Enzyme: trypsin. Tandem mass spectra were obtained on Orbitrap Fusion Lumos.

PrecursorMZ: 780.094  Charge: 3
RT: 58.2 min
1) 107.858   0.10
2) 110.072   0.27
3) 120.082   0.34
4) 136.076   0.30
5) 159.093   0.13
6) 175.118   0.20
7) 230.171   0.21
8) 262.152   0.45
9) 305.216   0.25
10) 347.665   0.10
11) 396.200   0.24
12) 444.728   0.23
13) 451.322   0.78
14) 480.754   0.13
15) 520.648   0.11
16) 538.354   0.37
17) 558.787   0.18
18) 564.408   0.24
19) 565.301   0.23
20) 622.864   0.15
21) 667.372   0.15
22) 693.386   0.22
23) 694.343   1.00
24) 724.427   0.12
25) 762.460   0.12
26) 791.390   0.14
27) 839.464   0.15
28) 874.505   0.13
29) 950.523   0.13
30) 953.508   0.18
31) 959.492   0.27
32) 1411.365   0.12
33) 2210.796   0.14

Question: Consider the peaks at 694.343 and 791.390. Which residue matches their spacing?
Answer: Observed difference: 97.047. Matching residue: proline (P). Residue mass: 97.053.

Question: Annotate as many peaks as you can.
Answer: 451.322 (y1+ +K[TMTpro]) | 538.354 (y2+ +S) | 724.427 (y3+ +W) | 839.464 (y4+ +D) | 565.301 (b2+ +[TMTpro]-ME) | 694.343 (b3+ +E) | 791.390 (b4+ +P) | 959.492 (b6+ +PA) | 159.093 (W immonium) | 305.216 (whole tag)

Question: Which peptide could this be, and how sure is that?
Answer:
#1 [TMTpro]-MEEPPAVSLLQDWSK[TMTpro], 99%

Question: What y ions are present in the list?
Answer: y1, y2, y3 and y4.